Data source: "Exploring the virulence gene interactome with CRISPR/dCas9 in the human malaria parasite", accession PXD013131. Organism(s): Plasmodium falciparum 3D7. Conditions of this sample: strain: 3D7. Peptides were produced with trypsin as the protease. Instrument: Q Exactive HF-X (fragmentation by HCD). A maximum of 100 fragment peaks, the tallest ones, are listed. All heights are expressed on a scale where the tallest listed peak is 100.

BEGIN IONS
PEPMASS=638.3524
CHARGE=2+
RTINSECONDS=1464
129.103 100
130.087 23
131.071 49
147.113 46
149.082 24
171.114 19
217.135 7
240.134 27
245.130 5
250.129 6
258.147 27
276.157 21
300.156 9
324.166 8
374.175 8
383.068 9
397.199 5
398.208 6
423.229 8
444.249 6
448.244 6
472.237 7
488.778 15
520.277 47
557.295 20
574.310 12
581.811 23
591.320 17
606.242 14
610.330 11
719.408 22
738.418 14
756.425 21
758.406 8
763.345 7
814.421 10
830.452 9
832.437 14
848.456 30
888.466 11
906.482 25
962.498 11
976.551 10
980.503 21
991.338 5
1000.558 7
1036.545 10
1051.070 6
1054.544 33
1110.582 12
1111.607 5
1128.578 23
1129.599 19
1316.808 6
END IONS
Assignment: LGEKEKAPFEK [99%]
Theoretical neutral mass: 1274.6871 Da; Mass error: +2.5 ppm; Backbone bonds with an ion: 10 of 10; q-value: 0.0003; Source protein: High mobility group protein B1 (PF3D7_1202900, Q8I616); Protein's organism: Plasmodium falciparum
What each peak is: y1-H2O 129.103, y1-NH3 130.087, y1 147.113, b2 171.114, PF-CO internal 217.135, PF internal 245.130, y2-H2O 258.147, y2 276.157, b3 300.156, PFE internal 374.175, y3 423.229, y8++ 488.778, y4 520.277, b5 557.295, y10++ 581.811, y5 591.320, y6 719.408, b7-H2O 738.418, b7 756.425, y7-H2O 830.452, y7 848.456, y8 976.551, b9 1000.558, b10 1129.599